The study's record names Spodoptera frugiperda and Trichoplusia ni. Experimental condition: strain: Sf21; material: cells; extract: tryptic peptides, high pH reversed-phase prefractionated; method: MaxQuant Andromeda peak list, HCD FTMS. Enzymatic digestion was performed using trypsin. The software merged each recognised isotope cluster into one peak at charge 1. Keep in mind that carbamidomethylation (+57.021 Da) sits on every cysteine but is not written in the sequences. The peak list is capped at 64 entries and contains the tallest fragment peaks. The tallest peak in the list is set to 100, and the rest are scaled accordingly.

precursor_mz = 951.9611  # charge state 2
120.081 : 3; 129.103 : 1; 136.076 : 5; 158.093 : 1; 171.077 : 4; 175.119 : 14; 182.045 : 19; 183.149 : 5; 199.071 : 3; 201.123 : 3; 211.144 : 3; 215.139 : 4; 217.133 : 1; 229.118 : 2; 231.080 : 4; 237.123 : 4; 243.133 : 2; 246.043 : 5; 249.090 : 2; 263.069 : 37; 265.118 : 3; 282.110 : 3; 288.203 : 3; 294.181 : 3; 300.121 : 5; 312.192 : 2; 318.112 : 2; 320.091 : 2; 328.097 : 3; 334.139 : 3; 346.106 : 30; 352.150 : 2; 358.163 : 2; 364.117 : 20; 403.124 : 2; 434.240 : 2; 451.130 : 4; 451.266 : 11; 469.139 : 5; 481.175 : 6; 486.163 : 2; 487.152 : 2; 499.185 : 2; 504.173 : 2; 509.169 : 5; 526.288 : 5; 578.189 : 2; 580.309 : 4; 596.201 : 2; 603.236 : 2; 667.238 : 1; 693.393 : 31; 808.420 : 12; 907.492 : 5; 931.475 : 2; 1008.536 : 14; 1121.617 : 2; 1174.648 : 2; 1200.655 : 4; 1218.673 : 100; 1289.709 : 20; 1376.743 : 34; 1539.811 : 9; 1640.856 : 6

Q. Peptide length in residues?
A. 16 residues in total.

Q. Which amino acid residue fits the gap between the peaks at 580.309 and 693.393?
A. The difference is 113.084, which corresponds to leucine or isoleucine (L/I), residue mass 113.084.

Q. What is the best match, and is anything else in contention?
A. DM(+15.99)TYSAPITVDIEYIR
Estimated probability: 0.99
Lower-ranked matches: -

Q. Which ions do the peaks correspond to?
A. y10 1218.673, b2 263.069, y12 1376.743, y5 693.393, b3-H2O 346.106, y11 1289.709, b3 364.117, y1 175.119, y8 1008.536, y6 808.420, y3 451.266, y13 1539.811, y14 1640.856, immonium Y 136.076, b3-CH4SO 300.121, int(PITVD) 526.288, b4-H2O 509.169, int(PI-CO) 183.149, y7 907.492, y4 580.309, int(TY-CO) 237.123, int(IT) 215.139, int(M(+15.99)T-H2O) 231.080, y10-H2O 1200.655, int(PI) 211.144, int(TYS-H2O) 334.139, y2 288.203, b2-CH4SO 199.071, int(TY) 265.118, int(PIT-H2O) 294.181, int(TV) 201.123, int(M(+15.99)TYS) 499.185, int(PIT) 312.192, int(M(+15.99)T) 249.090, y9 1121.617, int(TYS) 352.150, y3-NH3 434.240, int(IE) 243.133, int(DIE) 358.163, b5-H2O 596.201, int(DI) 229.118, b6-H2O 667.238, y1-NH3 158.093

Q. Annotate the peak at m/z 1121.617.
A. m/z 1121.617 is assigned as y9, that is, the last 9 residues (ITVDIEYIR), charge 1+.

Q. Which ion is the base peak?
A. The peak at m/z 1218.673 is the ion y10, which here means the last 10 residues (PITVDIEYIR), charge 1+.